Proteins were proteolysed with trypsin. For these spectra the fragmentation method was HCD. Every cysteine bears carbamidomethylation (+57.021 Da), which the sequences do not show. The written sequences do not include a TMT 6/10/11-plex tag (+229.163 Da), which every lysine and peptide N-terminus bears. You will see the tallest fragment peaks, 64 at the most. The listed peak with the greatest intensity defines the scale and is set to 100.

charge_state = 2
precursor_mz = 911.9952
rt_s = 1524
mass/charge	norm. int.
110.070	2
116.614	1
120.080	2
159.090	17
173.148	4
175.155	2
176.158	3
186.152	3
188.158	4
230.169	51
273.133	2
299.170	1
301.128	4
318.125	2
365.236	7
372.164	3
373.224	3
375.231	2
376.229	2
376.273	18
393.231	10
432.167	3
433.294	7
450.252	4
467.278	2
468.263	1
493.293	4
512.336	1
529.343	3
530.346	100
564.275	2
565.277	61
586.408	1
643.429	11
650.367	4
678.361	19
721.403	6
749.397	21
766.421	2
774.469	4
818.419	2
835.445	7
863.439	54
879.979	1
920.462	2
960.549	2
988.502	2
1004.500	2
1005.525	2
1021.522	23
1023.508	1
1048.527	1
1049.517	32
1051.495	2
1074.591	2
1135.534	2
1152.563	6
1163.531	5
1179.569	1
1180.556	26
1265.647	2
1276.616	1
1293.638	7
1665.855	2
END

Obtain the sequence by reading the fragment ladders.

For the precursor at m/z 911.9952 in charge state 2+, the neutral mass is 1821.976 Da.

Start at 19.018 (water plus a proton) and follow the y series from the C-terminus:
y1 376.273: +357.255 = K(+229.16)
y2 433.294: +57.021 = G
y3 530.346: +97.052 = P
y4 643.429: +113.083 = L/I
y5 774.469: +131.040 = M
y6 960.549: +186.080 = W
y7 1074.591: +114.042 = N
Remaining mass between the last y ion and MH+: 748.39 = a gap (residues unknown)

Starting from a proton (1.007), the b series reads from the N-terminus:
b1 393.231: +392.224 = Y with the terminal +229.16
b2 450.252: +57.021 = G
b3 565.277: +115.025 = D
b4 678.361: +113.084 = L/I
b5 749.397: +71.036 = A
b6 863.439: +114.042 = N
b7 1049.517: +186.078 = W
b8 1180.556: +131.039 = M
b9 1293.638: +113.082 = L/I
What is left from the last b ion to MH+ less water: 511.33 = a gap (residues unknown)

Matched peptide: YGDLANWMIPGK. Calculated mass: 1821.985 Da. These steps cannot tell L from I.

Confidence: firm
Ions assigned: 376.273: y1; 433.294: y2; 530.346: y3; 643.429: y4; 774.469: y5; 960.549: y6; 1074.591: y7; 393.231: b1; 450.252: b2; 565.277: b3; 678.361: b4; 749.397: b5; 863.439: b6; 1049.517: b7; 1180.556: b8; 1293.638: b9; 512.336: y3-18; 1163.531: b8-17; 1276.616: b9-17; 365.236: a1; 650.367: a4; 721.403: a5; 835.445: a6; 1021.522: a7; 1152.563: a8; 1265.647: a9; 273.133: int. NW-28; 299.170: int. LAN; 301.128: int. NW; 318.125: int. WM; 372.164: int. ANW; 432.167: int. NWM; 159.090: imm(W); 230.169: whole tag